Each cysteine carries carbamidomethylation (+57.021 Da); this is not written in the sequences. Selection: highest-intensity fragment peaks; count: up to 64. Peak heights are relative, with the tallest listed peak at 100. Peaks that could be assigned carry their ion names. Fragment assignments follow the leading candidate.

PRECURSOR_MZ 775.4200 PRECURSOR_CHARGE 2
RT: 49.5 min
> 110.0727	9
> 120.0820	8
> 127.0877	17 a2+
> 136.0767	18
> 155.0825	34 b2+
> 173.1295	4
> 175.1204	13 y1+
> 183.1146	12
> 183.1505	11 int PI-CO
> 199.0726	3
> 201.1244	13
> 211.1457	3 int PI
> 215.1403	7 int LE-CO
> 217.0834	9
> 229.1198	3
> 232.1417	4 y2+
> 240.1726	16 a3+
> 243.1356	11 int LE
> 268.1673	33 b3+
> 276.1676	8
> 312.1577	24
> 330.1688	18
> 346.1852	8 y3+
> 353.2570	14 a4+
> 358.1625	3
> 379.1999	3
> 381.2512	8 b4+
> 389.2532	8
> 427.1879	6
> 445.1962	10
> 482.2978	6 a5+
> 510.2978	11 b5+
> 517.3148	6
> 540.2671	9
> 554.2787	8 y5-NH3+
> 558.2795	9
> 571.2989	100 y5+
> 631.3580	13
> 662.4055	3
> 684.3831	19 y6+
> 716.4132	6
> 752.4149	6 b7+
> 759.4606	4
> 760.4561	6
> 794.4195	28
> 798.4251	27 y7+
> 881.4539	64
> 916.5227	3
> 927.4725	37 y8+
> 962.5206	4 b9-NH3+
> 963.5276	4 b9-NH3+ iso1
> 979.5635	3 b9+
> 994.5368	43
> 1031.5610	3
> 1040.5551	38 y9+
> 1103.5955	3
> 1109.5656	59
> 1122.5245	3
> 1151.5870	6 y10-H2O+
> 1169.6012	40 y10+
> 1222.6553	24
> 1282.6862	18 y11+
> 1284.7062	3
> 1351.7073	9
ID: GPILELENLPQNGR [secure]
Modifications: none
Molecular formula: C67H112N20O22
Mass error: -0.4 ppm
Explained intensity: 52%
Cleavages seen: 11 of 13
Protein: Urokinase plasminogen activator surface receptor (PLAUR, Q03405)
Order not fixed by the main ion series: G1-P2, P10-Q11

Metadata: The sample is from Homo sapiens. Fragmented using HCD.